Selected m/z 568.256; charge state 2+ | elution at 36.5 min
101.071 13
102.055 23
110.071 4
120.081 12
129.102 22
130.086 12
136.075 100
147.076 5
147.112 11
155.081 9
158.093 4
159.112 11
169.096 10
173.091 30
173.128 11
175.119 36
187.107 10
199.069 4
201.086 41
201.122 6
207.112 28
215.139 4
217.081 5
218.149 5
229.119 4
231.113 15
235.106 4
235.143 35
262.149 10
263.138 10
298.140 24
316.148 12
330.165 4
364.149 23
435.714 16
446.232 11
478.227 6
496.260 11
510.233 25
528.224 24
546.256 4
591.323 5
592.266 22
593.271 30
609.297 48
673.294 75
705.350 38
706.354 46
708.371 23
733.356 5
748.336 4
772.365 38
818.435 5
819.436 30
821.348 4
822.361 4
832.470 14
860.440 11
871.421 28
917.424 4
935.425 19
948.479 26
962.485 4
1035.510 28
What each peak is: 175.119 is y1 | 262.149 is y2 | 510.233 is y4 | 673.294 is y5 | 772.365 is y6 | 935.425 is y7 | 201.086 is b2 | 364.149 is b3 | 158.093 is y1-NH3 | 446.232 is y4-CH4SO | 609.297 is y5-CH4SO | 917.424 is y7-H2O | 173.091 is a2 | 102.055 is Imm-E | 136.075 is Imm-Y
First choice: AEYVYTM[Oxidation]SR
Probability: 0.99
Formula: C49H74N12O17S; Calculated mass: 1134.5016 Da; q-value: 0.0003; Taxon: Vibrio cholerae; Neutral mass: 1134.497 Da

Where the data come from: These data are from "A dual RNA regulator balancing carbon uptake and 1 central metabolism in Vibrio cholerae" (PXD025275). Sample from Vibrio cholerae O1 biovar El Tor str. N16961. Experimental condition: material: cell lysate immunoprecipitate; genotype: wild type with empty vector control; treatment: anti-FLAG pull-down; medium: LB; time: mid-log phase. Proteolytic enzyme: trypsin. Acquisition details: instrument Q Exactive Plus, fragmentation HCD.